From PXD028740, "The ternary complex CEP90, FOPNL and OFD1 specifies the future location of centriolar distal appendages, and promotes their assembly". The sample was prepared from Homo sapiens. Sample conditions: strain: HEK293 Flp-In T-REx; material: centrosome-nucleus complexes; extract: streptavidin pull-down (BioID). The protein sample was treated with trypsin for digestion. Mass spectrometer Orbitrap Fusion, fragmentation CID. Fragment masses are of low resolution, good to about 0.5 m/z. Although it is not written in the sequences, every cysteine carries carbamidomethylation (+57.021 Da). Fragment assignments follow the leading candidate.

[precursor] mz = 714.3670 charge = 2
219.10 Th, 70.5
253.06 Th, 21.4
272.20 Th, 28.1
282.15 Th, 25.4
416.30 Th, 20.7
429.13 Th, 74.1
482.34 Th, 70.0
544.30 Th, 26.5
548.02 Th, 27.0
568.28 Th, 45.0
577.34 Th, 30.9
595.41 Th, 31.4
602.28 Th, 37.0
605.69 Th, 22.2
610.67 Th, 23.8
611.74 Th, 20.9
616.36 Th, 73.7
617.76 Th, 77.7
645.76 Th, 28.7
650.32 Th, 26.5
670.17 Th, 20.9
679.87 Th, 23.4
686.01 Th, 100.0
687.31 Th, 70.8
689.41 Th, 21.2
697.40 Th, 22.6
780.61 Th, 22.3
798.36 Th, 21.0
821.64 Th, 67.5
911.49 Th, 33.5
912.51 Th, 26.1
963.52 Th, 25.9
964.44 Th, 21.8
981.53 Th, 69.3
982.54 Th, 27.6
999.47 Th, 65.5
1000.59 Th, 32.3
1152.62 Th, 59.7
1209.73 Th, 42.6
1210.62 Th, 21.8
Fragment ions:
y2: 219.10
y4: 429.13
b5: 482.34
b6: 595.41
b10: 999.47
b12: 1209.73
b6-H2O: 577.34
b10-H2O: 981.53
b10-H2O isotope: 982.54
b10 isotope: 1000.59
b12 isotope: 1210.62
Ranked matches: {"IDGPVISESTPIAE": "likely, 80%"}
Observed mass: 1426.719 Da